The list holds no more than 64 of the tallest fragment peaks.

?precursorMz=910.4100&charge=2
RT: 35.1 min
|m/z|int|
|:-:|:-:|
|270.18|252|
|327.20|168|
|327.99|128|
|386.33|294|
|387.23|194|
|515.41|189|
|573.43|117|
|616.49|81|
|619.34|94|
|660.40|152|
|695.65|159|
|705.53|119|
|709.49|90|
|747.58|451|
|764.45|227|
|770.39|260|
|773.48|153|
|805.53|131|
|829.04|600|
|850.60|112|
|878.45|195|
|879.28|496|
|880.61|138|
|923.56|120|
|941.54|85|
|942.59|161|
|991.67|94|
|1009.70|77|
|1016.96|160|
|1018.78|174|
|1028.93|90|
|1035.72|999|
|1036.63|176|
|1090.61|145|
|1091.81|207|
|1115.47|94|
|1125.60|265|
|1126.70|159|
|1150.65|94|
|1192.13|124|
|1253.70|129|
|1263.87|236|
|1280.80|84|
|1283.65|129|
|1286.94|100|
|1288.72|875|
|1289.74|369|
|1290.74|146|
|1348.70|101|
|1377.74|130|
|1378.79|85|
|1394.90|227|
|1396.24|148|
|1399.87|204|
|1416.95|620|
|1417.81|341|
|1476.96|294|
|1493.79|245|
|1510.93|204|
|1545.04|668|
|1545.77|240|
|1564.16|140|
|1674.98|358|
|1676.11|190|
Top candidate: YYVDEDRPSYQQEK
Confidence in the match: 99%
Runners-up: none in contention
Modified residues: none; Precursor error: -0.3 ppm; Neutral mass: 1818.805 Da
Annotation: b(2) (327.20) | y(3)-H2O (386.33) | y(4)-NH3 (515.41) | y(5) (695.65) | y(12)++ (747.58) | y(13)++ (829.04) | y(7) (879.28) | b(7)-H2O (923.56) | b(7) (941.54) | y(8) (1035.72) | y(8) isotope (1036.63) | b(9) (1125.60) | b(9) isotope (1126.70) | y(9) (1150.65) | b(10) (1288.72) | b(10) isotope (1289.74) | y(11)-NH3 (1377.74) | y(11)-NH3 isotope (1378.79) | y(11) (1394.90) | b(11)-NH3 (1399.87) | b(11) (1416.95) | b(11) isotope (1417.81) | y(12) (1493.79) | b(12) (1545.04)

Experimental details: The analysed material came from Haloferax volcanii. Experimental condition: material: cytoplasmic extract, nickel affinity eluate; extract: His6-tag co-affinity isolation, tryptic digest. Digest: trypsin. Recorded with CID fragmentation (instrument: LTQ Orbitrap Velos). Fragment m/z values are accurate only to about 0.5.